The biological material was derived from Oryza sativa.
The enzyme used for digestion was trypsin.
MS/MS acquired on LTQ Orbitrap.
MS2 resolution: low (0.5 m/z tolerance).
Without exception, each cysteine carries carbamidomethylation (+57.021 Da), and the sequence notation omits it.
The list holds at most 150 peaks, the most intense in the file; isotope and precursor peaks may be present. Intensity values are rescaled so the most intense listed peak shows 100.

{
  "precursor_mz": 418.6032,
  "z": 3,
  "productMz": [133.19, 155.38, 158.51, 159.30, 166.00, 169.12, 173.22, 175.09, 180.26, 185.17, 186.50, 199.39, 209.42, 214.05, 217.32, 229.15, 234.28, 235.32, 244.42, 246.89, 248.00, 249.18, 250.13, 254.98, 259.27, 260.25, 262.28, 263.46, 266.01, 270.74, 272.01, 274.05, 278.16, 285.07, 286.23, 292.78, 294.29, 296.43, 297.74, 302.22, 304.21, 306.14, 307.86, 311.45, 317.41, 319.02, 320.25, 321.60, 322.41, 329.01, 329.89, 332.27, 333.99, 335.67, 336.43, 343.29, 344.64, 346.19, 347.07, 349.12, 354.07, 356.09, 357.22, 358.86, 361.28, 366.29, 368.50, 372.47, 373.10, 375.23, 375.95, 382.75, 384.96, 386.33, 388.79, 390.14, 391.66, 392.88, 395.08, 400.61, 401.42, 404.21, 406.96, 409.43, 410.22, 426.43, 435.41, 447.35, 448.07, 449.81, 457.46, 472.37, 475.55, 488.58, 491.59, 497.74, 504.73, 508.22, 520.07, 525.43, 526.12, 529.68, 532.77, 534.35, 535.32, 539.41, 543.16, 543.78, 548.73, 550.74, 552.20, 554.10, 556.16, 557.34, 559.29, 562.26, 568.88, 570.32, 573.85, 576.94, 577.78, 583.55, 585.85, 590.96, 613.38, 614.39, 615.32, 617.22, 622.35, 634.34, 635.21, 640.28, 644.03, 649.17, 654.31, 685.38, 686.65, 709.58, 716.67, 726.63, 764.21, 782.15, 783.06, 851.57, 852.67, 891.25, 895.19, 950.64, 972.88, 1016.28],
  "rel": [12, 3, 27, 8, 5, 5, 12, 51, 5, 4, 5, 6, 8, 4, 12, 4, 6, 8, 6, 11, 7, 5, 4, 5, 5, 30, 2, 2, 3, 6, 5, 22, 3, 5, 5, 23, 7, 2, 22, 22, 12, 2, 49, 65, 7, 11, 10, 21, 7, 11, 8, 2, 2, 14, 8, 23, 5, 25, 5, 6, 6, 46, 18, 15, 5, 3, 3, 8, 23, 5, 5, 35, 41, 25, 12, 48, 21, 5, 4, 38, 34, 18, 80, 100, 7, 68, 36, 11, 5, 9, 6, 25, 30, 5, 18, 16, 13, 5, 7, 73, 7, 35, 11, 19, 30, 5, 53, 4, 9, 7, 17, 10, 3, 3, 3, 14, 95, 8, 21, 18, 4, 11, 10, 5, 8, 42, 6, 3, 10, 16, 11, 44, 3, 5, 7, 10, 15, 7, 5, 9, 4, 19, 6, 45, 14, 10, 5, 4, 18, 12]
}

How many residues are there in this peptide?
The peptide is 13 residues long.

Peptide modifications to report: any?
No, none to report.

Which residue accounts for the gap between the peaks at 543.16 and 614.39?
The peaks are 71.23 apart, matching alanine (A) with residue mass 71.04.

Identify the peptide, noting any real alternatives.
VSVVPSAAALVIK (confident, 99%)

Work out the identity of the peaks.
260.25 [y2 +IK] | 472.37 [y4 +LV] | 543.16 [y5 +A] | 614.39 [y6 +A] | 307.86 [y6^2] | 685.38 [y7 +A] | 343.29 [y7^2] | 435.41 [y9^2 +PS] | 534.35 [y11^2 +VV] | 384.96 [b4] | 640.28 [b7 +PSA] | 356.09 [b8^2 +A] | 391.66 [b9^2 +A] | 497.74 [b11^2 +LV] | 382.75 [b9-18^2] | 615.32 [y6 13C]

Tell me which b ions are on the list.
b4, b7, b8, b9 and b11.

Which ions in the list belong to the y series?
y2, y4, y5, y6, y7, y9 and y11.

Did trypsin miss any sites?
The peptide contains none.